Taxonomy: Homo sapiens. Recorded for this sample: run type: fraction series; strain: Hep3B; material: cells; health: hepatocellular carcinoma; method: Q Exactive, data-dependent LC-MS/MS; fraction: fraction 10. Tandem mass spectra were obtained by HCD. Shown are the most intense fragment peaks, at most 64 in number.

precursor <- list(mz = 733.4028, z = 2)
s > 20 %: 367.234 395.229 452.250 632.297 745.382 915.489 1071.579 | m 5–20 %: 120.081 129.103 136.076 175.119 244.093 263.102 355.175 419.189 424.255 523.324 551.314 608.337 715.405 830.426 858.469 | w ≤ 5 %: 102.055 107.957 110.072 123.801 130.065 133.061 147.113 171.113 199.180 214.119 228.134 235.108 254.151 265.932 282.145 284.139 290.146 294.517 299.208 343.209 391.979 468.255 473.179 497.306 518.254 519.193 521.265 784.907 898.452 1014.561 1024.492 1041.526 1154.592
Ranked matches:
* (pyro)-QGLIGVGLINVEDR | 99%
Mods: cyclisation to pyroglutamate on the N-terminus; Molecular formula: C64H108N18O21; Bonds covered: 11 of 13; Organism: Homo sapiens; Neutral mass: 1464.791 Da
Ions assigned:
mz,ion
175.119,y1 +R
290.146,y2 +D
419.189,y3 +E
518.254,y4 +V
632.297,y5 +N
745.382,y6 +I
858.469,y7 +L
915.489,y8 +G
1014.561,y9 +V
1071.579,y10 +G
282.145,b3 +(pyro)-QGL
395.229,b4 +I
452.250,b5 +G
551.314,b6 +V
608.337,b7 +G
898.452,y8-NH3
254.151,a3
367.234,a4
424.255,a5
523.324,a6
171.113,int. GL
214.119,int. NV
228.134,int. IN
102.055,immonium E